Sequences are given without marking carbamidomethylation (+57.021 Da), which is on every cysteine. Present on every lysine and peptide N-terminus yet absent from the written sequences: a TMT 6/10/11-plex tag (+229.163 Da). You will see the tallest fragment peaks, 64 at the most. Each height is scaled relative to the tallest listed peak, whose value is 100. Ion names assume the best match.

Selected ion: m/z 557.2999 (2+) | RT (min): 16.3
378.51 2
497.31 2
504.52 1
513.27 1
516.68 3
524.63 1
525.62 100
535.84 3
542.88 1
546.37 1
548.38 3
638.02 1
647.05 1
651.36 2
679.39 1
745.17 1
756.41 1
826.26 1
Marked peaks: p-18^2+ = 548.38
Match: QTGYM(ox)LR, 90%
PTMs: oxidation on M5
Chemical formula: C45[13C]4H81N12[15N]O14S
Neutral mass: 1112.585 Da
Stretches of unproven order: Q1-R7

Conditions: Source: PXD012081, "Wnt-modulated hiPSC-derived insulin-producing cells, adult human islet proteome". The origin of the sample is Homo sapiens. Recorded for this sample: run type: fraction series; material: hiPSC-derived pancreatic endocrine cells and adult pancreatic islets (mixed in TMT pool); extract: basic pH reversed-phase peptide fraction. The peptides come from proteins digested with trypsin. Instrument and fragmentation method: Orbitrap Fusion, CID. Fragments were measured at unit resolution, so match them within 0.5 m/z.